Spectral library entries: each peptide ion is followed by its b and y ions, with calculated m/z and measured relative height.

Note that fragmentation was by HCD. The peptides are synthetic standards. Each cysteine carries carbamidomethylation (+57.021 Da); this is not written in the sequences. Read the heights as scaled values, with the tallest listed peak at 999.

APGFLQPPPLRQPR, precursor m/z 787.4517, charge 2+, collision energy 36
169.097	96	b2
175.119	108	y1
226.119	239	b3
272.172	174	y2
373.187	349	b4
400.230	104	y3
432.264	173	y7^2
480.791	560	y8^2
486.271	255	b5
544.820	119	y9^2
601.362	93	y10^2
614.330	279	b6
674.896	82	y11^2
703.407	151	y12^2
711.382	16	b7
751.933	311	y13^2
766.468	92	y6
863.521	214	y7
960.574	999	y8
1088.632	136	y9
1174.673	57	b11
1201.716	93	y10
1302.732	17	b12
1405.806	35	y12

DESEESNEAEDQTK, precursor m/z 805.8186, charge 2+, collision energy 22
245.077	704	b2
491.246	510	y4
590.194	292	b5
620.289	331	y5
683.784	839	y12^2
691.326	531	y6
820.368	254	y7
920.312	214	b8
934.411	355	y8
991.349	236	b9
1021.443	999	y9
1150.486	587	y10

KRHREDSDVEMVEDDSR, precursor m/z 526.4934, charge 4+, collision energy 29
175.119	40	y1
246.606	10	y4^2
262.151	193	y2
311.127	10	y5^2
342.169	10	b8^3
354.207	6	b5^2
360.662	48	y6^2
375.192	7	b9^3
377.178	80	y3
411.720	42	b6^2
418.206	59	b10^3
461.886	23	b11^3
492.205	231	y4
494.909	8	b12^3
512.750	224	b8^2
562.284	160	b9^2
621.247	568	y5
626.805	999	b10^2
692.325	813	b11^2
720.316	164	y6
741.860	138	b12^2
806.381	11	b13^2
851.356	41	y7

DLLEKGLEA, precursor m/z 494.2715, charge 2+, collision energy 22
219.098	69	y2
229.118	575	b2
342.202	133	b3
380.216	172	y7^2
385.226	20	b7^2
436.758	26	y8^2
449.748	181	b8^2
471.245	40	b4
517.298	81	y5
599.340	11	b5
646.341	493	y6
656.361	33	b6
759.425	999	y7
769.445	194	b7
898.488	209	b8

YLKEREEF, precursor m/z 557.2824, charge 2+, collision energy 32
166.086	63	y1
277.155	70	b2
410.222	11	b6^2
419.209	299	y6^2
474.743	82	b7^2
475.751	229	y7^2
534.292	36	b4
580.273	88	y4
709.315	352	y5
837.410	999	y6
948.479	33	b7
950.494	200	y7

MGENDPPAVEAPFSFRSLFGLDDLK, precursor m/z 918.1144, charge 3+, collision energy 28
147.113	90	y1
189.069	187	b2
260.197	229	y2
318.112	214	b3
375.224	100	y3
432.155	166	b4
490.251	46	y4
547.182	662	b5
644.234	55	b6
660.356	56	y6
699.375	37	y12^2
807.425	43	y7
812.324	36	b8
821.435	124	y14^2
856.954	165	y15^2
911.393	58	b9
921.475	217	y16^2
971.009	106	y17^2
1006.528	108	y18^2
1007.541	191	y9
1055.054	355	y19^2
1103.581	999	y20^2
1218.116	36	y22^2
1641.864	83	y14
1712.901	26	y15

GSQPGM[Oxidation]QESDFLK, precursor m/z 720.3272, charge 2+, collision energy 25
145.061	12	b2
147.113	30	y1
260.197	19	y2
273.119	40	b3
370.172	9	b4
407.265	21	y3
427.194	3	b5
507.234	7	y8^2
522.292	9	y4
535.745	11	y9^2
574.229	8	b6
584.271	999	y10^2
609.324	32	y5
648.300	72	y11^2
738.367	26	y6
831.330	6	b8
866.425	40	y7
1013.461	15	y8
1070.482	43	y9
1167.535	528	y10
1180.458	8	b11
1293.542	7	b12

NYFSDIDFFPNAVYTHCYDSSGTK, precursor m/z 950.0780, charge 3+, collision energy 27
147.113	18	y1
248.160	21	y2
278.114	578	b2
305.182	25	y3
392.214	31	y4
425.182	582	b3
479.246	154	y5
512.214	44	b4
527.717	17	y9^2
578.240	140	y10^2
594.273	36	y6
627.241	126	b5
659.772	51	y11^2
709.306	20	y12^2
740.325	47	b6
744.825	30	y13^2
757.336	41	y7
801.846	30	y14^2
850.373	999	y15^2
855.352	39	b7
917.367	85	y8
923.907	438	y16^2
997.441	282	y17^2
1002.420	22	b8
1046.449	57	b17^2
1054.426	109	y9
1054.955	565	y18^2
1111.497	215	y19^2
1149.489	13	b9
1155.474	128	y10
1169.010	155	y20^2
1212.526	458	y21^2
1286.060	374	y22^2
1318.537	220	y11
1417.605	82	y12
1488.642	28	y13
1602.685	32	y14
1699.738	233	y15
1846.807	35	y16

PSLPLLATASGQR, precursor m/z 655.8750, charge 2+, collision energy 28
175.119	41	y1
185.092	250	b2
298.176	284	b3
360.199	20	y3
395.229	23	b4
447.231	53	y4
507.291	372	y10^2
508.313	80	b5
518.268	64	y5
563.833	207	y11^2
619.316	185	y6
621.397	52	b6
690.353	347	y7
692.434	40	b7
803.437	219	y8
916.521	92	y9
1013.574	999	y10
1126.658	35	y11
1213.690	63	y12

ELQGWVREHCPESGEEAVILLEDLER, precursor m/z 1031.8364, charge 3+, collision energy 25
175.119	201	y1
243.134	59	b2
304.162	57	y2
371.193	58	b3
417.246	291	y3
428.214	53	b4
532.273	224	y4
568.286	138	b9^2
614.293	53	b5
648.301	824	b10^2
661.315	408	y5
713.362	54	b6
761.349	348	b12^2
774.399	611	y6
804.865	210	b13^2
833.376	103	b14^2
869.463	69	b7
887.483	820	y7
897.897	344	b15^2
899.957	448	y16^2
962.418	477	b16^2
979.972	292	y17^2
997.937	668	b17^2
1000.567	999	y8
1047.471	799	b18^2
1099.636	412	y9
1104.013	363	b19^2
1135.564	318	b9
1170.673	308	y10
1191.074	90	y20^2
1217.097	68	b21^2
1240.608	75	y21^2
1295.595	285	b10
1299.715	199	y11
1428.758	62	y12
1485.780	120	y13
1572.812	132	y14
1798.907	106	y16

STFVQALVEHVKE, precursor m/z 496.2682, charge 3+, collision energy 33
148.060	224	y1
189.087	889	b2
256.645	54	y4^2
276.155	634	y2
321.166	32	y5^2
336.155	147	b3
370.701	163	y6^2
427.243	165	y7^2
435.224	54	b4
462.761	191	y8^2
512.283	495	y4
526.790	351	y9^2
576.325	327	y10^2
634.320	41	b6
641.325	593	y5
649.859	168	y11^2
740.394	685	y6
853.478	553	y7
924.515	999	y8
1052.573	363	y9
1151.642	44	y10